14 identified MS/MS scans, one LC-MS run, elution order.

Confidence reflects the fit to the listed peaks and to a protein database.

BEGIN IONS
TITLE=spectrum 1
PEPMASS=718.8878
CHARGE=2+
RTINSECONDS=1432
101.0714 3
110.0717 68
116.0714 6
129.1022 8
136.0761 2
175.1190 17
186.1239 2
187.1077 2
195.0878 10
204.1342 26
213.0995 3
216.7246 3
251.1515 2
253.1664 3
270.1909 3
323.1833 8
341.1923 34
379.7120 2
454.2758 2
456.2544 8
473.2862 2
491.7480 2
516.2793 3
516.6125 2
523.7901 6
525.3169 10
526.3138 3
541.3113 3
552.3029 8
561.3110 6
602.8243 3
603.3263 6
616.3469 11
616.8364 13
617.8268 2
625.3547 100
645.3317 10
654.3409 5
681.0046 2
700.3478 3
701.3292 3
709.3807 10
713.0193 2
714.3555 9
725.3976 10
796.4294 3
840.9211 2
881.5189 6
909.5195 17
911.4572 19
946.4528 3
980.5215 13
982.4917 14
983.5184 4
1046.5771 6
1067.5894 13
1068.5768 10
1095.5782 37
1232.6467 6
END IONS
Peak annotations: {"y2": 204.1342, "y3": 341.1923, "y4": 454.2758, "y5": 525.3169, "y10": 980.5215, "y12^2+": 625.3547, "b4": 456.2544, "b8": 796.4294, "b9": 911.4572, "b10": 982.4917, "b10^2+": 491.7480, "b11": 1095.5782, "b12": 1232.6467, "b13^2+": 645.3317, "y1-H2O": 129.1022, "y2-H2O": 186.1239, "y2-NH3": 187.1077, "y3-H2O": 323.1833, "y12-H2O^2+": 616.3469, "y12-NH3^2+": 616.8364, "a11": 1067.5894, "prec-H2O^2+": 709.3807, "internal HG": 195.0878, "internal LH": 251.1515, "internal LR": 270.1909, "imm H": 110.0717}
Proposed peptides:
* ADLRPGVSDALHGK at M+1 (confidence 99%)
PTMs: none

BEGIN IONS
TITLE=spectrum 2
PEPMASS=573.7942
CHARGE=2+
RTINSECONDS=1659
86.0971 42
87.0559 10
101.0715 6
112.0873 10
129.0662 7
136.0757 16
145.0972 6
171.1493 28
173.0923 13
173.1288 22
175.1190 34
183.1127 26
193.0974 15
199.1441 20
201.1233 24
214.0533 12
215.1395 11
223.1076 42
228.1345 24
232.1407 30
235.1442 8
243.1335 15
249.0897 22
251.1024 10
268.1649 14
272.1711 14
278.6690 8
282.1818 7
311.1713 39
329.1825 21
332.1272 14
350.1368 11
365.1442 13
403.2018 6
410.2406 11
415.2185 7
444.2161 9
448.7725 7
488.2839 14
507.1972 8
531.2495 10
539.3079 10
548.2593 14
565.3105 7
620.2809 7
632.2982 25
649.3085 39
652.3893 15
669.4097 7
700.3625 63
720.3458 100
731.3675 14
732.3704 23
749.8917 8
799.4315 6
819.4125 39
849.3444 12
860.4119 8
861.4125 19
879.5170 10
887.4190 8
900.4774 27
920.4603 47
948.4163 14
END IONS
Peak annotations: {"y1": 175.1190, "y2": 232.1407, "y4": 444.2161, "y5": 531.2495, "y6": 632.2982, "y7": 731.3675, "y8": 860.4119, "b2": 173.0923, "b4": 415.2185, "b3-H2O": 268.1649, "a2": 145.0972, "imm L/I": 86.0971, "imm R-NH3": 112.0873, "y7 isotope": 732.3704, "y8 isotope": 861.4125}
Proposed peptides:
* ATLEVTSPDGR at M+1 (confidence 99%)
PTMs: none

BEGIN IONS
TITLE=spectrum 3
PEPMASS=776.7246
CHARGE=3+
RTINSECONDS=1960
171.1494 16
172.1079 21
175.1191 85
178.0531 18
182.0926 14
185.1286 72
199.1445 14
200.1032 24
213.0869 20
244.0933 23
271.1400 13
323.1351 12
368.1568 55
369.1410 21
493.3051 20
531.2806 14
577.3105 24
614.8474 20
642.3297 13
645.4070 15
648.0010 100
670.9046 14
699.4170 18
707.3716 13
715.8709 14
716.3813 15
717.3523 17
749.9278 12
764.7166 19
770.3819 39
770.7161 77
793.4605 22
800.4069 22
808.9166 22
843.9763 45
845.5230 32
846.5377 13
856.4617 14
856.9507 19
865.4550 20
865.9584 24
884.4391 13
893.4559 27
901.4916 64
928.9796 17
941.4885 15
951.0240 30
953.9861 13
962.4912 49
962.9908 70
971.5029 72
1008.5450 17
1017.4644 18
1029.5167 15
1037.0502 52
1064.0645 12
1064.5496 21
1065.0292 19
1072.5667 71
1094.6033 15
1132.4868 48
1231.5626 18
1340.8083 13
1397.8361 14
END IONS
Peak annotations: {"y1": 175.1191, "y8^2+": 493.3051, "y10^2+": 614.8474, "y12^2+": 715.8709, "y13^2+": 808.9166, "y14^2+": 865.4550, "y16^2+": 971.5029, "b2": 200.1032, "b3": 271.1400, "y13-NH3^2+": 800.4069, "y14-H2O^2+": 856.4617, "y14-NH3^2+": 856.9507, "y16-H2O^2+": 962.4912, "y16-NH3^2+": 962.9908, "b2-H2O": 182.0926, "b4-H2O": 368.1568, "b4-NH3": 369.1410, "a2": 172.1079, "prec-H2O^3+": 770.3819, "prec-NH3^3+": 770.7161, "internal VV-CO": 171.1494, "internal VV": 199.1445, "internal DP": 213.0869, "internal DQ": 244.0933, "y14^2+ isotope": 865.9584}
Proposed peptides:
* QAADPDLWSDQDRAQVVTRR at M+1 (confidence 90%)
PTMs: none

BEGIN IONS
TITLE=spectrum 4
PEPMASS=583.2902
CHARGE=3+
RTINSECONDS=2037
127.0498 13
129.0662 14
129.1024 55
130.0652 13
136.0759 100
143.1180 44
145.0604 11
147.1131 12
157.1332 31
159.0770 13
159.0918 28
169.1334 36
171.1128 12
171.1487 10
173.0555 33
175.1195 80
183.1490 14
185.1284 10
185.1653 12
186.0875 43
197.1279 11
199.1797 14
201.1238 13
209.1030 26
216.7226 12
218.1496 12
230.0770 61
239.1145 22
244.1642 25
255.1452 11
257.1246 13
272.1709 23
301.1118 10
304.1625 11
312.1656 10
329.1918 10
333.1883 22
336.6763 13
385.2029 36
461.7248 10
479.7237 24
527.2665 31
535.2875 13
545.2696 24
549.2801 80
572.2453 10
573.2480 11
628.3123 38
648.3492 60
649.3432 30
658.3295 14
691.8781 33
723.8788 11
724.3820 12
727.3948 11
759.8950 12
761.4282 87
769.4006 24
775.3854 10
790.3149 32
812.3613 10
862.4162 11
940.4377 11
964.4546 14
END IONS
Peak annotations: {"y1": 175.1195, "y2": 272.1709, "y3": 329.1918, "y5": 549.2801, "y6": 648.3492, "y7": 761.4282, "y13^2+": 723.8788, "b2": 173.0555, "b3": 230.0770, "b4": 301.1118, "b8": 790.3149, "b13^2+": 628.3123, "y2-NH3": 255.1452, "y3-NH3": 312.1656, "y13-CH4SO^2+": 691.8781, "a2": 145.0604, "internal GA": 129.0662, "internal PV-CO": 169.1334, "internal GGA": 186.0875, "internal PV": 197.1279, "imm Y": 136.0759, "y13^2+ isotope": 724.3820}
Proposed peptides:
* DGGAGERM(ox)PVLVGYGPR at M+1 (confidence 99%)
PTMs: oxidation on M8

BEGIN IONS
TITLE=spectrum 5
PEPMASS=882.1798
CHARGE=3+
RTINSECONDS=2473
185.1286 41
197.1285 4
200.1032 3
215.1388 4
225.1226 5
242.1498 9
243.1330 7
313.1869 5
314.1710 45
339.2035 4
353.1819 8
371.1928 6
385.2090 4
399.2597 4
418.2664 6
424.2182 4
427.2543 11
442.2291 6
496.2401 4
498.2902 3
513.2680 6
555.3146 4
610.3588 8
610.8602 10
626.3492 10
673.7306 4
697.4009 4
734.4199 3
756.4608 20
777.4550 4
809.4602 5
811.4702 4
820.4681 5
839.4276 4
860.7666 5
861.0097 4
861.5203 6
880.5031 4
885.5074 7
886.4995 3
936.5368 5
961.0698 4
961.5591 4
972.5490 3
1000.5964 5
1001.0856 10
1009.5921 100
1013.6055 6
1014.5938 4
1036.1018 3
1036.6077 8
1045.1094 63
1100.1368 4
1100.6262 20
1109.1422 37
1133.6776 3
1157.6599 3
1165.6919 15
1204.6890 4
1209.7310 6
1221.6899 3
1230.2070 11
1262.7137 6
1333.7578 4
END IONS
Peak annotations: {"y4": 418.2664, "y7": 756.4608, "y8": 885.5074, "y9": 1013.6055, "y11": 1209.7310, "y14^2+": 811.4702, "y15^2+": 861.0097, "y17^2+": 961.0698, "y18^2+": 1009.5921, "y19^2+": 1045.1094, "y20^2+": 1109.1422, "y21^2+": 1165.6919, "y21^3+": 777.4550, "y22^2+": 1230.2070, "y22^3+": 820.4681, "b2": 185.1286, "b3": 314.1710, "b4": 427.2543, "b5": 555.3146, "b6": 626.3492, "y18-H2O^2+": 1000.5964, "y18-NH3^2+": 1001.0856, "y19-H2O^2+": 1036.1018, "y19-NH3^2+": 1036.6077, "y20-H2O^2+": 1100.1368, "y20-NH3^2+": 1100.6262, "y22-NH3^2+": 1221.6899, "a4": 399.2597, "internal PV": 197.1285, "internal QA": 200.1032, "internal LE-CO": 215.1388, "internal LE-H2O": 225.1226, "internal LQ": 242.1498, "internal LE": 243.1330, "internal LQA": 313.1869, "internal PLQ": 339.2035, "internal ELQ-H2O": 353.1819, "internal ELQ": 371.1928, "internal ELQA": 442.2291, "internal PLQTGI": 610.3588}
Proposed peptides:
* ALELQAPTVVQRQPVKEPLQTGIK at M+1 (confidence 99%)
PTMs: none

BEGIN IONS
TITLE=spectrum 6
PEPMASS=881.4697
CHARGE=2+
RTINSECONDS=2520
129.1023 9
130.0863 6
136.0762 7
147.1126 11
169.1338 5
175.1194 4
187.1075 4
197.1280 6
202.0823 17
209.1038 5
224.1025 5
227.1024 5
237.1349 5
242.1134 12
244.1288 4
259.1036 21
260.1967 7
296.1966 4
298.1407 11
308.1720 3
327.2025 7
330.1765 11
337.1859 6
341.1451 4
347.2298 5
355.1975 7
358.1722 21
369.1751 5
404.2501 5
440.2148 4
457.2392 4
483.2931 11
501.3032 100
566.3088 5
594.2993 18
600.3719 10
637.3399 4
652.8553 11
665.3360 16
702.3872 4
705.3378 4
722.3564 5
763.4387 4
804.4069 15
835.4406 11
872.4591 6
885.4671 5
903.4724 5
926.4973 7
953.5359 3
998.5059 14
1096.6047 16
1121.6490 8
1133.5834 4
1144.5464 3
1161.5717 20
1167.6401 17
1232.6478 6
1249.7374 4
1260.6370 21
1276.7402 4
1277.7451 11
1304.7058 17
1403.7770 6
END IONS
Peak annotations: {"y1": 147.1126, "y2": 260.1967, "y3": 347.2298, "y4": 404.2501, "y5": 501.3032, "y6": 600.3719, "y7": 763.4387, "y8": 926.4973, "y10": 1096.6047, "y11": 1167.6401, "y12": 1304.7058, "y12^2+": 652.8553, "y13": 1403.7770, "y13^2+": 702.3872, "b2": 202.0823, "b3": 259.1036, "b4": 358.1722, "b5": 457.2392, "b6": 594.2993, "b7": 665.3360, "b8": 722.3564, "b9": 835.4406, "b10": 998.5059, "b11": 1161.5717, "b12": 1260.6370, "y1-H2O": 129.1023, "y1-NH3": 130.0863, "y5-H2O": 483.2931, "b4-NH3": 341.1451, "b5-NH3": 440.2148, "b8-NH3": 705.3378, "b11-NH3": 1144.5464, "a4": 330.1765, "a7": 637.3399, "a12": 1232.6478, "prec-NH3^2+": 872.4591, "internal VP-CO": 169.1338, "internal VP": 197.1280, "internal HA": 209.1038, "internal PGS-H2O": 224.1025, "internal VH": 237.1349, "internal PGS": 242.1134, "internal SGV": 244.1288, "internal VHA": 308.1720, "internal PGSL": 355.1975, "imm Y": 136.0762}
Proposed peptides:
* NSGVVHAGLYYVPGSLK at M+1 (confidence 99%)
PTMs: none

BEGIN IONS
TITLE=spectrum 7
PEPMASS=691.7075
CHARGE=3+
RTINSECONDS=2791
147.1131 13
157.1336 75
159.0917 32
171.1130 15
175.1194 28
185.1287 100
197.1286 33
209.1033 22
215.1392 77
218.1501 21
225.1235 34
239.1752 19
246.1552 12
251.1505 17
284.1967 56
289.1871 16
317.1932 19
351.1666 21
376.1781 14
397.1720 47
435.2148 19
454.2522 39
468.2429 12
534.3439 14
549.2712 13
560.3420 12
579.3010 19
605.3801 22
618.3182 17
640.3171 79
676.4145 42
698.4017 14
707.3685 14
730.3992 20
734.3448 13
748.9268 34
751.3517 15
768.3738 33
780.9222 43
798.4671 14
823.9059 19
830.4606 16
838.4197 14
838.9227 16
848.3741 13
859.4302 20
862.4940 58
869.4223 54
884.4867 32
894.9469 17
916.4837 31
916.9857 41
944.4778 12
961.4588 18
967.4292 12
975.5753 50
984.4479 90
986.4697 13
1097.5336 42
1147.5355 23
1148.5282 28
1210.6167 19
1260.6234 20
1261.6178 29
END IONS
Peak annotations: {"y1": 175.1194, "y2": 246.1552, "y3": 317.1932, "y4": 454.2522, "y6": 640.3171, "y7": 768.3738, "y8": 869.4223, "y8^2+": 435.2148, "y9": 984.4479, "y10": 1097.5336, "y10^2+": 549.2712, "y11": 1210.6167, "y15^2+": 838.4197, "b2": 185.1287, "b3": 284.1967, "b5": 534.3439, "b6": 605.3801, "b7": 676.4145, "b8": 862.4940, "b9": 975.5753, "y7-NH3": 751.3517, "y7-NH3^2+": 376.1781, "y9-NH3": 967.4292, "a2": 157.1336, "internal AV": 171.1130, "internal HA": 209.1033, "internal LH": 251.1505, "imm W": 159.0917, "y15^2+ isotope": 838.9227}
Proposed peptides:
* LAVLHAAWLIDTQGEHAAR at M+1 (confidence 99%)
PTMs: none

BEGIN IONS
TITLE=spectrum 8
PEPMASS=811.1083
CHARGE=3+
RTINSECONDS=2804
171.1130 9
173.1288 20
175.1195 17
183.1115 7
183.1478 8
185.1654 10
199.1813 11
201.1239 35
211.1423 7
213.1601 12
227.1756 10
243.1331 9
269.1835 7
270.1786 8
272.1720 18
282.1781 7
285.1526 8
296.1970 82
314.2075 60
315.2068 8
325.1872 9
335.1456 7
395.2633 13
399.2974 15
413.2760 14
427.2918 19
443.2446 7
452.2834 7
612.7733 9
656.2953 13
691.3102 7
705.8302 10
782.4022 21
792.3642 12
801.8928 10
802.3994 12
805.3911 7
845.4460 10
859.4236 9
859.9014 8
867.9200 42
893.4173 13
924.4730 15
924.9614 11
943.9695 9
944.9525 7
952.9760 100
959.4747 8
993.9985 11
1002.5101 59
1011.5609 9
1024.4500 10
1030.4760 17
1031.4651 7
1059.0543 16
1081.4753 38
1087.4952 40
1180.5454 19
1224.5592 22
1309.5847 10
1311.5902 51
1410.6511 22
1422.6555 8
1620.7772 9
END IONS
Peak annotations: {"y1": 175.1195, "y2": 272.1720, "y6": 691.3102, "y7": 792.3642, "y8": 893.4173, "y9": 1030.4760, "y10": 1087.4952, "y11": 1224.5592, "y11^2+": 612.7733, "y12": 1311.5902, "y12^2+": 656.2953, "y13": 1410.6511, "y13^2+": 705.8302, "y15": 1620.7772, "y16^2+": 867.9200, "y17^2+": 924.4730, "y18^2+": 952.9760, "y19^2+": 1002.5101, "y20^2+": 1059.0543, "b2": 201.1239, "b3": 314.2075, "b4": 427.2918, "y15-H2O^2+": 801.8928, "y18-H2O^2+": 943.9695, "y19-NH3^2+": 993.9985, "b2-H2O": 183.1115, "b3-H2O": 296.1970, "a2": 173.1288, "a4": 399.2974, "internal GI": 171.1130, "internal PI-CO": 183.1478, "internal LV-CO": 185.1654, "internal LL-CO": 199.1813, "internal PI": 211.1423, "internal LV": 213.1601, "internal LL": 227.1756, "internal INP": 325.1872, "internal SLLV": 413.2760, "y15-H2O^2+ isotope": 802.3994}
Proposed peptides:
* LSLLVGINPIVSHGHTTSMSNPR at M+1 (confidence 99%)
PTMs: none

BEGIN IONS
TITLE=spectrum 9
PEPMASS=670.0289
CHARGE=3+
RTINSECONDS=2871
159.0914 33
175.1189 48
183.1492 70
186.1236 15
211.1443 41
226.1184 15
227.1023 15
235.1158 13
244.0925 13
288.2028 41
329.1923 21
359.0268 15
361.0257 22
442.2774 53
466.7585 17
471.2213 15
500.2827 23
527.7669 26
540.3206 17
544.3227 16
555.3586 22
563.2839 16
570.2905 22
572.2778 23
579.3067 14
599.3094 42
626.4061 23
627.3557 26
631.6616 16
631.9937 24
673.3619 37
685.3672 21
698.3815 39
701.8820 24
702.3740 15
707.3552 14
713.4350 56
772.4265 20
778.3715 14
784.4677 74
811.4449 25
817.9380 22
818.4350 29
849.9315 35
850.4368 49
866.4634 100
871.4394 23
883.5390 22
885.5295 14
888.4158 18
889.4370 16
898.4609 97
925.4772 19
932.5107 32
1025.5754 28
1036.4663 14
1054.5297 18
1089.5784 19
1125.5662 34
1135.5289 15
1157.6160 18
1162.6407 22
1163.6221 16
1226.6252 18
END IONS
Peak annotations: {"y1": 175.1189, "y5": 544.3227, "y6": 673.3619, "y7": 772.4265, "y8": 885.5295, "y10": 1089.5784, "y11": 1226.6252, "y15^2+": 849.9315, "y16^2+": 898.4609, "y16^3+": 599.3094, "y17^3+": 631.6616, "b2": 211.1443, "y10-CH4SO": 1025.5754, "y15-CH4SO^2+": 817.9380, "y16-CH4SO^2+": 866.4634, "a2": 183.1492, "internal PPEF": 471.2213, "internal PPEFV": 570.2905, "internal PPEFVH": 707.3552, "y17^3+ isotope": 631.9937, "y15-CH4SO^2+ isotope": 818.4350, "y15^2+ isotope": 850.4368}
Proposed peptides:
* LPPPEFVHGM(ox)LVEQLGAR at M+2 (confidence 99%)
PTMs: oxidation on M10

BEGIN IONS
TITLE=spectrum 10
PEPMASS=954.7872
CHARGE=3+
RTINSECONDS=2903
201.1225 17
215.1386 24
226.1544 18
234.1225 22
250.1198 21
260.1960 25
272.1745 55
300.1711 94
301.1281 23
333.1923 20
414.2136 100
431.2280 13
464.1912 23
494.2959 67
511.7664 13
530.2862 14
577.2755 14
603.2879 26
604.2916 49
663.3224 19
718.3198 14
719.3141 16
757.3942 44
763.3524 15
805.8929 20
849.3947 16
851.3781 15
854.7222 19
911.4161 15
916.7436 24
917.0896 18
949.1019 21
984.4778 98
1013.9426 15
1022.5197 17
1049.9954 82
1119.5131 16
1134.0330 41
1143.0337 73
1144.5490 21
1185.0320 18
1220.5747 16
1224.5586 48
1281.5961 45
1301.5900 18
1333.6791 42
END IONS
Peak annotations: {"y2": 260.1960, "y4": 494.2959, "y9": 1022.5197, "y9^2+": 511.7664, "y12": 1333.6791, "y14^2+": 805.8929, "y18^2+": 984.4778, "y19^2+": 1049.9954, "y20^2+": 1143.0337, "y21^2+": 1224.5586, "y22^2+": 1281.5961, "y22^3+": 854.7222, "b2": 300.1711, "b3": 414.2136, "b4": 577.2755, "b5": 763.3524, "b22^2+": 1301.5900, "y8-NH3": 849.3947, "y20-H2O^2+": 1134.0330, "b9-NH3": 1119.5131, "b15-H2O^2+": 911.4161, "a2": 272.1745, "internal WN": 301.1281, "internal WNY": 464.1912}
Proposed peptides:
* IWNYWMGGKDNYPVDREAGDAYIK at M+1 (confidence 90%)
PTMs: none

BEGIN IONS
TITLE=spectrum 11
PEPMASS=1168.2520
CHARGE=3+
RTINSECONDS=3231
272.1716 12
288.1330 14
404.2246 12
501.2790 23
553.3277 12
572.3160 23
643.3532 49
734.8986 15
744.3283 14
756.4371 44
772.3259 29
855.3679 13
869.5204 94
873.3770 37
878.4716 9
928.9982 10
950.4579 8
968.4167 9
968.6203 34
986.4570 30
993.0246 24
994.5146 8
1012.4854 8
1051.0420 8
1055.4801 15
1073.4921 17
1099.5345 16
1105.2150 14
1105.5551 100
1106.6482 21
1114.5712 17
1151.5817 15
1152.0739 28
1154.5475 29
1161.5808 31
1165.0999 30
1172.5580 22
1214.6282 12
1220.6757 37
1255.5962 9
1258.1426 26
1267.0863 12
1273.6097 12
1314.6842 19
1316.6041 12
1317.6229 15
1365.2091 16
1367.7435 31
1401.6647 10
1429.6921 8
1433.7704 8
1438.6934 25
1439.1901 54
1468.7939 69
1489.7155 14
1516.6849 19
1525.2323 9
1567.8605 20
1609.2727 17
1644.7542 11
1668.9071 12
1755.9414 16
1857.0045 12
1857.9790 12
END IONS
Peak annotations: {"y2": 272.1716, "y5": 501.2790, "y6": 572.3160, "y7": 643.3532, "y8": 756.4371, "y9": 869.5204, "y11^2+": 553.3277, "y12": 1220.6757, "y13": 1367.7435, "y14": 1468.7939, "y14^2+": 734.8986, "y15": 1567.8605, "y16": 1668.9071, "y17": 1755.9414, "y17^2+": 878.4716, "y18^2+": 928.9982, "y20^2+": 993.0246, "y23^2+": 1114.5712, "y24^2+": 1165.0999, "y25^2+": 1214.6282, "y26^2+": 1258.1426, "y27^2+": 1314.6842, "y28^2+": 1365.2091, "b7": 772.3259, "b8": 873.3770, "b9": 986.4570, "b10": 1073.4921, "b11": 1172.5580, "b12": 1273.6097, "b14": 1401.6647, "b15": 1516.6849, "b17": 1644.7542, "b25^2+": 1267.0863, "b26^2+": 1316.6041, "b28^2+": 1429.6921, "y23-H2O^2+": 1105.5551, "b3-H2O": 288.1330, "b8-H2O": 855.3679, "b10-H2O": 1055.4801, "b11-H2O": 1154.5475, "b12-H2O": 1255.5962, "a7": 744.3283, "prec-H2O^3+": 1161.5808}
Proposed peptides:
* GTFVDDHTLSVTGADGATSTVTFDHVIIAAGATPR at M+2 (confidence 99%)
PTMs: none

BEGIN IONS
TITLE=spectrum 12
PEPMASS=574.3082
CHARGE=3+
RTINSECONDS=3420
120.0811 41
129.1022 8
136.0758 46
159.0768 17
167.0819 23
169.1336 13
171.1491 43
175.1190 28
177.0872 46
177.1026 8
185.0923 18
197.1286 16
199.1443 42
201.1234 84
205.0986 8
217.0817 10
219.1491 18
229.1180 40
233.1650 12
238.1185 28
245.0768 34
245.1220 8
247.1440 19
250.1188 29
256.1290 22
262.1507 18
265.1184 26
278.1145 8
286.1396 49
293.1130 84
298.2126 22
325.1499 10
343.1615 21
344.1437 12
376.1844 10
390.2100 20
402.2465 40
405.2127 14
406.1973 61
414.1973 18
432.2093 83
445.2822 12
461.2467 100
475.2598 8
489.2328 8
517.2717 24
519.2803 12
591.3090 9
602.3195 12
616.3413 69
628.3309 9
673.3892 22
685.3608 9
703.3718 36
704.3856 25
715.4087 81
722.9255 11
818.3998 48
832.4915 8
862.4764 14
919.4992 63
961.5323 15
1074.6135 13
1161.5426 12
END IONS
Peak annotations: {"y1": 175.1190, "y2": 262.1507, "y3": 390.2100, "y4": 461.2467, "y6": 703.3718, "y7": 818.3998, "y10": 1161.5426, "b2": 199.1443, "b3": 298.2126, "b4": 445.2822, "b6": 673.3892, "y2-NH3": 245.1220, "y6-H2O": 685.3608, "a2": 171.1491, "internal DEV": 344.1437, "internal FID": 376.1844, "imm F": 120.0811}
Proposed peptides:
* VVVFIDEVDEIAQSR at M+2 (confidence 99%)
PTMs: none

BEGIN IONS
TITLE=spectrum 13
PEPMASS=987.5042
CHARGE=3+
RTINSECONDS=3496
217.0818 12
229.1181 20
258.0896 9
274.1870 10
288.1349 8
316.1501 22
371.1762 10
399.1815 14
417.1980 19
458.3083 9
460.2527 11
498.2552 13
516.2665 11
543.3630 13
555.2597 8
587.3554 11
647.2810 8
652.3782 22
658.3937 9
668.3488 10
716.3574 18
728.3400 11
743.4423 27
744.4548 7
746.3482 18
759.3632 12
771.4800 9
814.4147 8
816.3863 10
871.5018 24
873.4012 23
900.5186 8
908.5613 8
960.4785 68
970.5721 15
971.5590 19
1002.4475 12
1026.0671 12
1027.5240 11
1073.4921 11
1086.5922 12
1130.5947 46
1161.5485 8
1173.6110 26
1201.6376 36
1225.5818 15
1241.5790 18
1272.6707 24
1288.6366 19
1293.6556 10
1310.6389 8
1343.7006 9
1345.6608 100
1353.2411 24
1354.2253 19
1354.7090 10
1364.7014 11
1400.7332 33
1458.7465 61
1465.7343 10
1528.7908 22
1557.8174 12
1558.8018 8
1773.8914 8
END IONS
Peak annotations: {"y2": 274.1870, "y4": 458.3083, "y5": 587.3554, "y7": 743.4423, "y8": 871.5018, "y9": 970.5721, "y10": 1130.5947, "y11": 1201.6376, "y12": 1272.6707, "y13": 1343.7006, "y14": 1400.7332, "y15": 1528.7908, "b7": 647.2810, "b8": 746.3482, "b8-H2O": 728.3400, "internal PC(cam)I": 371.1762}
Proposed peptides:
* TAC(cam)VSAGVPC(cam)ITTIQGAAAC(cam)VQGVEALVR at M+1 (confidence 99%)
PTMs: carbamidomethylation on C3, carbamidomethylation on C10 and carbamidomethylation on C20

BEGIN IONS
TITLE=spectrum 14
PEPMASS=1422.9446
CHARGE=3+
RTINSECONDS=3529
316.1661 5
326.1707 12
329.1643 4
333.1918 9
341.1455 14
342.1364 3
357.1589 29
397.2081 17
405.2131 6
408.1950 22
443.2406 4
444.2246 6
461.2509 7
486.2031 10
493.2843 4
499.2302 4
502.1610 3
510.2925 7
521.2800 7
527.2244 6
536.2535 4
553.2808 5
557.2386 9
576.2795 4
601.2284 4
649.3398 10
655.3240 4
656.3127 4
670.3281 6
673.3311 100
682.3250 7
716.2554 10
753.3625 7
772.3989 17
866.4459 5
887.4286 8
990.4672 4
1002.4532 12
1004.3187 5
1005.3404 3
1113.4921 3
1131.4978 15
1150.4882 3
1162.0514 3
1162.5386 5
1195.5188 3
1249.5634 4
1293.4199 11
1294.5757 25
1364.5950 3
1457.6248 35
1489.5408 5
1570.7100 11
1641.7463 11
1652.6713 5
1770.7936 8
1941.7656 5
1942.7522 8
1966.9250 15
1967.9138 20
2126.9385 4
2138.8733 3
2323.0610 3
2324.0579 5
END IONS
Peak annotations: {"y2": 333.1918, "y3": 461.2509, "y4": 576.2795, "y5": 673.3311, "y6": 772.3989, "y7": 887.4286, "y8": 1002.4532, "y9": 1131.4978, "y10": 1294.5757, "y11": 1457.6248, "y12": 1570.7100, "y13": 1641.7463, "y14": 1770.7936, "y16": 1966.9250, "y17": 2126.9385, "y19": 2323.0610, "b3": 408.1950, "b4": 521.2800, "b5": 649.3398, "b8": 990.4672, "b9": 1150.4882, "b10": 1249.5634, "b11": 1364.5950, "b14": 1652.6713, "b16": 1941.7656, "y2-NH3": 316.1661, "y3-H2O": 443.2406, "y5-H2O": 655.3240, "y5-NH3": 656.3127, "a4": 493.2843, "internal EPV": 326.1707, "internal QPD": 341.1455, "internal PVC(cam)": 357.1589, "internal PVEA": 397.2081, "internal YIQ": 405.2131, "internal C(cam)EPV": 486.2031, "internal PDEC(cam)": 502.1610, "internal PVEAI": 510.2925, "internal PDQW": 527.2244, "internal PVC(cam)PV": 553.2808, "internal PDEC(cam)V": 601.2284, "internal PVC(cam)PVE": 682.3250, "internal PDEC(cam)VD": 716.2554, "y16 isotope": 1967.9138, "y19 isotope": 2324.0579}
Proposed peptides:
* MLYIQPDEC(cam)VDC(cam)GAC(cam)EPVC(cam)PVEAIYYEDDVPDQWK at M+3 (confidence 99%)
PTMs: carbamidomethylation on C9, carbamidomethylation on C12, carbamidomethylation on C15 and carbamidomethylation on C19

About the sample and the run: Derived from Frankia alni ACN14a. Digestion enzyme: trypsin. Instrument for these spectra: Q Exactive.